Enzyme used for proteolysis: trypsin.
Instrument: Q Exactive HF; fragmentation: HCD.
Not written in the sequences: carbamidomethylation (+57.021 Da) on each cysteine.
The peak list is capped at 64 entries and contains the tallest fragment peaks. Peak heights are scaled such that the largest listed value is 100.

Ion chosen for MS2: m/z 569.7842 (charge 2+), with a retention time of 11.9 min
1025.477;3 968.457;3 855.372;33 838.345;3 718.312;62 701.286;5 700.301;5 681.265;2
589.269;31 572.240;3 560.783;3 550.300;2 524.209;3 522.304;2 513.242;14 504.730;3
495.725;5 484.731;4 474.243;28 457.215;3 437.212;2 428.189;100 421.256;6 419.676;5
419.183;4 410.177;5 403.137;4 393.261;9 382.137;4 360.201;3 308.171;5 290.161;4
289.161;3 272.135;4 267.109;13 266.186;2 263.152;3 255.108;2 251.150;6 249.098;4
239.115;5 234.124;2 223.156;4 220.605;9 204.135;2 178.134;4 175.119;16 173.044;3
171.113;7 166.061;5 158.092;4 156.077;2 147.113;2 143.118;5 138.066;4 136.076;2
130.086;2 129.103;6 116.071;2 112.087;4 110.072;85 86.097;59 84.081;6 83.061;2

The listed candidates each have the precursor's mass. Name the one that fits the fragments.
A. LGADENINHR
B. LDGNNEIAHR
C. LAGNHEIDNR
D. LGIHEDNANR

D (LGIHEDNANR). The counts of b and y ions that match are 6 for A, 3 for B, 4 for C and 15 for D.

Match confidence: almost certain
Annotation:
Imm-L/I	86.097
Imm-H	110.072
Imm-R-NH3	112.087
a2+	143.118
y1-NH3+	158.092
b2+	171.113
y1+	175.119
internal IH-CO	223.156
internal HE-CO	239.115
internal HE-H2O	249.098
internal IH	251.150
b3-H2O+	266.186
internal HE	267.109
y2-NH3+	272.135
y2+	289.161
internal GIH	308.171
y3+	360.201
internal HED	382.137
a4+	393.261
y7-H2O++	419.183
y7-NH3++	419.676
b4+	421.256
y7++	428.189
internal GIHE	437.212
y4-NH3+	457.215
y4+	474.243
y8++	484.731
y9-NH3++	504.730
y9++	513.242
a5+	522.304
b5+	550.300
precursor-H2O++	560.783
y5-NH3+	572.240
y5+	589.269
y6-H2O+	700.301
y6-NH3+	701.286
y6+	718.312
y7-NH3+	838.345
y7+	855.372
y8+	968.457
y9+	1025.477